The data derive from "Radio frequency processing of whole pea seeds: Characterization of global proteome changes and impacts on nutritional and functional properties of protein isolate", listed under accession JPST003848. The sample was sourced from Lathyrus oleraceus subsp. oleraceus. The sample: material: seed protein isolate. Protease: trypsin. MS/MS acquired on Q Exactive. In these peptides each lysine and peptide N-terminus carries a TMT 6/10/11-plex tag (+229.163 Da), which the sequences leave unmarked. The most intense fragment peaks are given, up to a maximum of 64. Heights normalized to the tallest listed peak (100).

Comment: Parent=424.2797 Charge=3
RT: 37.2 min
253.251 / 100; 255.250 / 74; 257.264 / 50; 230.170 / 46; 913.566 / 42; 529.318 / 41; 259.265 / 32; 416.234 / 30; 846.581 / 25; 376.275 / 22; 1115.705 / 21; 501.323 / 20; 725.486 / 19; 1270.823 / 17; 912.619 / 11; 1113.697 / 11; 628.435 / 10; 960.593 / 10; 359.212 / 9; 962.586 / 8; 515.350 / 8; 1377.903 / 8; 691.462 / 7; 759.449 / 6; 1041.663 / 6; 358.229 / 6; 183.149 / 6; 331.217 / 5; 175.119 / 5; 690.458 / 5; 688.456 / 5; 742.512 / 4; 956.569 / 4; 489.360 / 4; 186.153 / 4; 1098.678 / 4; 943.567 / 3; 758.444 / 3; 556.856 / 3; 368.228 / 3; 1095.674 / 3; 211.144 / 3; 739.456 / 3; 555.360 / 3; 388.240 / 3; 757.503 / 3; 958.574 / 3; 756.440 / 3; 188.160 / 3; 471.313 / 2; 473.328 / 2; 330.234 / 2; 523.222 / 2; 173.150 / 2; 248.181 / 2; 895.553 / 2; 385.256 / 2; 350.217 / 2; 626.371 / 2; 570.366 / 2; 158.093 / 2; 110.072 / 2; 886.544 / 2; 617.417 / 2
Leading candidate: EGLPLRK (99%)
Chemical formula: C52[13C]8H105N13[15N]2O14 | Calculated monoisotopic mass: 1269.8175 Da | Matched intensity: 33% | Backbone bonds with an ion: 6 of 6
Explained peaks: cleaved tag 230.170, a1 331.217, b1 359.212, y1 376.275, a2 388.240, b2 416.234, a3 501.323, y2-NH3 515.350, b3 529.318, b4 626.371, y3-NH3 628.435, y4-NH3 725.486, b5 739.456, y4 742.512, b6 895.553, y6 912.619, parent 1270.823